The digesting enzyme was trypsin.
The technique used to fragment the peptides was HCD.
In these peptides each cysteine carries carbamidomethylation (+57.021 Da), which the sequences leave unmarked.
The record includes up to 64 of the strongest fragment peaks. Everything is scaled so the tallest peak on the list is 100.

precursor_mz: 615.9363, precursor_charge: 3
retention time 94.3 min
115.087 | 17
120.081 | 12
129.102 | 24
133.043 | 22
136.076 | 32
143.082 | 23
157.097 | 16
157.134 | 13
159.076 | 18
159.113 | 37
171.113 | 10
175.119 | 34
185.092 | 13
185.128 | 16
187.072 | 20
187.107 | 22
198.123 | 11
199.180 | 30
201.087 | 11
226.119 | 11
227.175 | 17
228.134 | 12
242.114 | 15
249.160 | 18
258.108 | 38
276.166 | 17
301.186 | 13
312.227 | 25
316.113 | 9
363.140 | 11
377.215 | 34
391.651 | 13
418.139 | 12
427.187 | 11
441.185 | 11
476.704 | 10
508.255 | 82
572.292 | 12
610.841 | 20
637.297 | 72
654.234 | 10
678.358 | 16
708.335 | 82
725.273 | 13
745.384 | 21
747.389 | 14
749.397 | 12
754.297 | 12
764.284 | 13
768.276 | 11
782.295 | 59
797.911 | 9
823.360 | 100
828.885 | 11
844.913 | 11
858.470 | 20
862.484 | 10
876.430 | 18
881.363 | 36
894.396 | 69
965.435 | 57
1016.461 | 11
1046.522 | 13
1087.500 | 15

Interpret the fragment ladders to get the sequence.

Charge 3+ and m/z 615.9363 put the neutral mass of the precursor at 1844.787 Da.

y series read C-terminus first; origin at water plus a proton (19.018):
y1 175.119: +156.101 = R
y2 276.166: +101.047 = T
y3 377.215: +101.049 = T
y4 508.255: +131.040 = M
y5 637.297: +129.042 = E
y6 708.335: +71.038 = A
y7 823.360: +115.025 = D
y8 894.396: +71.036 = A
y9 965.435: +71.039 = A
Remaining mass between the last y ion and MH+: 880.36 = a stretch of undetermined residues

Series: b; read from: N-terminus; start: a proton (1.007):
b ion 654.234: +653.227 = a stretch of undetermined residues
b ion 725.273: +71.039 = A
b ion 782.295: +57.022 = G
b ion 881.363: +99.068 = V

What the steps support is [gap 653.227]AGVAADAEMTTR; they leave the rest open.

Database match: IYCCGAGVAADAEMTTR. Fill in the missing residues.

653.227 Da is IYC(+57.02)C(+57.02)G, whose residues add up to 653.230.
Whole peptide: calculated 1844.786 Da, measured 1844.787.

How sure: almost certain, 99%
Interpreted peaks: 175.119 (y1+ +R), 276.166 (y2+ +T), 377.215 (y3+ +T), 508.255 (y4+ +M), 637.297 (y5+ +E), 708.335 (y6+ +A), 823.360 (y7+ +D), 894.396 (y8+ +A), 965.435 (y9+ +A), 654.234 (b5+), 725.273 (b6+ +A), 782.295 (b7+ +G), 881.363 (b8+ +V), 764.284 (b7-H2O+), 249.160 (a2+), 754.297 (a7+), 115.087 (internal AA-CO), 129.102 (internal GV-CO), 143.082 (internal AA), 157.097 (internal GV), 159.076 (internal AD-CO), 171.113 (internal VA), 187.072 (internal AD), 201.087 (internal AE), 228.134 (internal AGV), 258.108 (internal AAD), 316.113 (internal DAE), 133.043 (imm(C(cam))), 136.076 (imm(Y))